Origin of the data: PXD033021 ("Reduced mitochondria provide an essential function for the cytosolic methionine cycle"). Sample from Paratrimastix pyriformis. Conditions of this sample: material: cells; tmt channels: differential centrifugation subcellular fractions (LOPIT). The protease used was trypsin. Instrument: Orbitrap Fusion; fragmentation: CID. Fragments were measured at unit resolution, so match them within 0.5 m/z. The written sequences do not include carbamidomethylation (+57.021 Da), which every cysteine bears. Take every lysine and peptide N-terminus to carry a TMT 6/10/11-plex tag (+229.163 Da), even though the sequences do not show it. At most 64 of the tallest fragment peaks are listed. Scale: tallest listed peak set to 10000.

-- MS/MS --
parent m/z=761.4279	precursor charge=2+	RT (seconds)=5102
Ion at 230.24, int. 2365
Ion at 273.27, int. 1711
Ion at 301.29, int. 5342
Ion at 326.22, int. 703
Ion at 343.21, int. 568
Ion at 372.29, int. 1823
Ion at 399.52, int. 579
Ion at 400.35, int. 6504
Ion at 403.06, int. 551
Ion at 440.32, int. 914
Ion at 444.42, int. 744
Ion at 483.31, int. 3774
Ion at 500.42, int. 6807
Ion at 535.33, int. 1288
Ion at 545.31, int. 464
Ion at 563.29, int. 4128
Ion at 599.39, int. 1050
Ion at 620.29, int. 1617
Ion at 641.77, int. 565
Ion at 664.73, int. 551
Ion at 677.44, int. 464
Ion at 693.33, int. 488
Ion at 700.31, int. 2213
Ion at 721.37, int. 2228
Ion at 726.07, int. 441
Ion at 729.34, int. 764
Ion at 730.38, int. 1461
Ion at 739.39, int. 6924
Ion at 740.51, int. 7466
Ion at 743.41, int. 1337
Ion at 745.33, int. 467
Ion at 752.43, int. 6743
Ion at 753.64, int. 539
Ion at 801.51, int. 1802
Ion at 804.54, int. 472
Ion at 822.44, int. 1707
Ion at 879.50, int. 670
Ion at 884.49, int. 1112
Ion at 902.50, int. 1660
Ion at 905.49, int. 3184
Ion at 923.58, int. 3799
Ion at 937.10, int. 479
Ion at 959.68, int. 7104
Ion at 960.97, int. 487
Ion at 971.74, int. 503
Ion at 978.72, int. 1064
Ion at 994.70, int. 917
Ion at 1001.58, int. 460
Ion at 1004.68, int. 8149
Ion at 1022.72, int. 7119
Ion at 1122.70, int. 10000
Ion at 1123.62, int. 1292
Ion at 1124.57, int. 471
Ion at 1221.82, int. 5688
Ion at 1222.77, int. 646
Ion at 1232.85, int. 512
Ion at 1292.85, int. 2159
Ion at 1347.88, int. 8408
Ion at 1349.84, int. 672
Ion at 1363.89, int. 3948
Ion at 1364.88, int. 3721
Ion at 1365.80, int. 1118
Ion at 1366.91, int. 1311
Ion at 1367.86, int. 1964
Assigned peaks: y4+ (500.42), y5+ (599.39), y6+ (700.31), y7+ (801.51), y8+ (902.50), y9+ (959.68), y10+ (1122.70), y11+ (1221.82), b1+ (301.29), b2+ (400.35), b3+ (563.29), b4+ (620.29), b5+ (721.37), b6+ (822.44), b7+ (923.58), b8+ (1022.72), b10+ (1232.85), b11+ (1347.88), y8-H2O+ (884.49), b3-H2O+ (545.31), b6-H2O+ (804.54), b7-H2O+ (905.49), b8-H2O+ (1004.68), a1+ (273.27), a2+ (372.29), a3+ (535.33), a5+ (693.33), a8+ (994.70), p-H2O++ (752.43), y10+ 13C (1123.62), y11+ 13C (1222.77)
Leading candidate: AVYGTTTVPLDR (firm)
Mods: only the fixed ones
Formula: C65[13C]4H113N16[15N]O21
Monoisotopic mass: 1520.8401 Da
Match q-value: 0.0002
Protein's organism: Paratrimastix pyriformis
Precursor neutral mass: 1520.841 Da
Order not shown by the fragments: P9-L10